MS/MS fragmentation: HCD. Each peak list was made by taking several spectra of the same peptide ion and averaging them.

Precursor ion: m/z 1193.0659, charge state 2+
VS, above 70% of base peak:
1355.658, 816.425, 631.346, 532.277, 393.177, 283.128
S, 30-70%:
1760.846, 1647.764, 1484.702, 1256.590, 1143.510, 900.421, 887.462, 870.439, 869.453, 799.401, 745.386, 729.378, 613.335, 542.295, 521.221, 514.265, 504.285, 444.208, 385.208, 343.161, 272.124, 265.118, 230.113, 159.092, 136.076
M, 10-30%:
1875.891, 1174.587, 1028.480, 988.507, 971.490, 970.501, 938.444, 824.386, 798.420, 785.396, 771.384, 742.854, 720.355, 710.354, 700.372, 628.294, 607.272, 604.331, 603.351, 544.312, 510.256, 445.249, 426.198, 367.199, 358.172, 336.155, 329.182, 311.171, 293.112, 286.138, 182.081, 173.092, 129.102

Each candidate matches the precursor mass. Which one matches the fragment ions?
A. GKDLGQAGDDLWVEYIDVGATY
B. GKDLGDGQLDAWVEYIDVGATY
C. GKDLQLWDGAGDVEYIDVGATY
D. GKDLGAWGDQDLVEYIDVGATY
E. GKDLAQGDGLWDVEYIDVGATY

The answer is D.

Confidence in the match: high
Interpreted peaks:
* 136.08 = Imm-Y
* 159.09 = Imm-W
* 173.09 = internal-AT
* 182.08 = y1
* 230.11 = internal-GAT
* 265.12 = y2-H2O
* 272.12 = internal-DVG
* 283.13 = y2
* 286.14 = internal-DLG
* 293.11 = internal-EY
* 329.18 = internal-VGAT
* 336.16 = y3-H2O
* 343.16 = internal-DVGA
* 385.21 = internal-IDVG
* 393.18 = y4-H2O
* 510.26 = y5
* 521.22 = internal-EYID
* 542.30 = b6
* 607.27 = y6-H2O
* 720.36 = y7-H2O
* 742.85 = b14++
* 785.40 = b8
* 824.39 = b15++
* 900.42 = b9
* 938.44 = b17++
* 1028.48 = b10
* 1143.51 = b11
* 1256.59 = b12
* 1355.66 = b13
* 1484.70 = b14
* 1647.76 = b15
* 1760.85 = b16
* 1875.89 = b17